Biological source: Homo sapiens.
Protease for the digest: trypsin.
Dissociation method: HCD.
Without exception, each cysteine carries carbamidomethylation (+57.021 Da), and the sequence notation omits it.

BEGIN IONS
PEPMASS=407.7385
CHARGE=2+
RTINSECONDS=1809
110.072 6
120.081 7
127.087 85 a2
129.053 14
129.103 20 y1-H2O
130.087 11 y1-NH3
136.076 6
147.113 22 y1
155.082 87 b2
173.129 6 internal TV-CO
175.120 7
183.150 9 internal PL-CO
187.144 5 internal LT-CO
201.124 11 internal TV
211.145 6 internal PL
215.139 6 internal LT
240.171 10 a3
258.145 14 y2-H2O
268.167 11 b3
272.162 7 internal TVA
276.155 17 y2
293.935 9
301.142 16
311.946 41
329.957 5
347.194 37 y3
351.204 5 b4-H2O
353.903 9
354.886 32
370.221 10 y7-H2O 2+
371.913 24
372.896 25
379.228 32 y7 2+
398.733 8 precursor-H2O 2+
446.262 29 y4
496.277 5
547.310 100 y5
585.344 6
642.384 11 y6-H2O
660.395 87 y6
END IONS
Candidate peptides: {"GPLTVAQ[Deamidated]K": "very high"}
Modified residues: deamidation on Q7 | Theoretical neutral mass: 813.4596 Da | Precursor error: +3.5 ppm | Bond coverage: 7 of 7 | Protein match: Exosome complex component 10 (EXOSC10, Q01780) | Location: 672-679 | Protein's organism: Homo sapiens | Residues the ladder does not order: none